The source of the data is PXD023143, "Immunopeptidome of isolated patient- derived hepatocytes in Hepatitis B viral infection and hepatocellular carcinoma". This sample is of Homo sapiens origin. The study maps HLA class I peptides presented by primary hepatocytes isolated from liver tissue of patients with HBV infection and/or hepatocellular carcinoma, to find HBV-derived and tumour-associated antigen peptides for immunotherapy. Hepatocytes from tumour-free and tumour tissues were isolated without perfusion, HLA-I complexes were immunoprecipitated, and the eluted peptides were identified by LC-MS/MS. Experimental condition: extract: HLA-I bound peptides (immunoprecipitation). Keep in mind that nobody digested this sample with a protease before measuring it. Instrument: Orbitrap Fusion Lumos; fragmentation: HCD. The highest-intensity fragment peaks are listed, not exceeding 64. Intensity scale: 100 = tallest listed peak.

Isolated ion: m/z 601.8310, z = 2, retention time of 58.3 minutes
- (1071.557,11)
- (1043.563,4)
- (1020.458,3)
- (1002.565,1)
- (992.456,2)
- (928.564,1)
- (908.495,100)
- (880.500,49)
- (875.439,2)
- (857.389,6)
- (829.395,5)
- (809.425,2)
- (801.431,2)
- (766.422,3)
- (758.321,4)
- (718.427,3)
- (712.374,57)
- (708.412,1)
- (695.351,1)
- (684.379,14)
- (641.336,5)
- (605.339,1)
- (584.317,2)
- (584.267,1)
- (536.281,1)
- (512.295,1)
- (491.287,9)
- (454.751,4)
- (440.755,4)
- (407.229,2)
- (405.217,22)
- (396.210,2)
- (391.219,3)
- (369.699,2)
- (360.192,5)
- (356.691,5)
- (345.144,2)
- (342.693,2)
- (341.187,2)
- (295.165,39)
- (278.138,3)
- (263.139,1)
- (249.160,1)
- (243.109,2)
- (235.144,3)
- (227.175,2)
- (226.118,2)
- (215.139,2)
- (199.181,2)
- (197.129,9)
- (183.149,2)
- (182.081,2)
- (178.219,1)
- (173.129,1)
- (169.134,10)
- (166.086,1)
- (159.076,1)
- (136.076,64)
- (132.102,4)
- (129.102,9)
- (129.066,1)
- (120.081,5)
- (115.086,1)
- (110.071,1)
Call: AERVGAGAPVYL
Match confidence: 99%
PTMs: none; Chemical formula: C54H87N15O16; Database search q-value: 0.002; Neutral mass: 1201.647 Da; Order not fixed by the main ion series: A1-E2, R3-A6
Annotated peaks: {"908.50": "b10", "136.08": "Y immonium", "712.37": "b8", "880.50": "a10", "295.17": "y2", "405.22": "b9²⁺", "684.38": "a8", "1071.56": "b11", "169.13": "internal-PV-CO", "197.13": "internal-PV", "491.29": "y4", "641.34": "b7", "360.19": "internal-PVY", "356.69": "b8²⁺", "1043.56": "a11", "132.10": "y1", "454.75": "b10²⁺", "235.14": "internal-VY-CO", "584.32": "b6", "396.21": "b9-H2O²⁺", "809.43": "b9", "226.12": "internal-GAP", "536.28": "b11²⁺", "263.14": "internal-VY", "695.35": "b8-NH3", "129.07": "internal-GA", "1002.57": "y10"}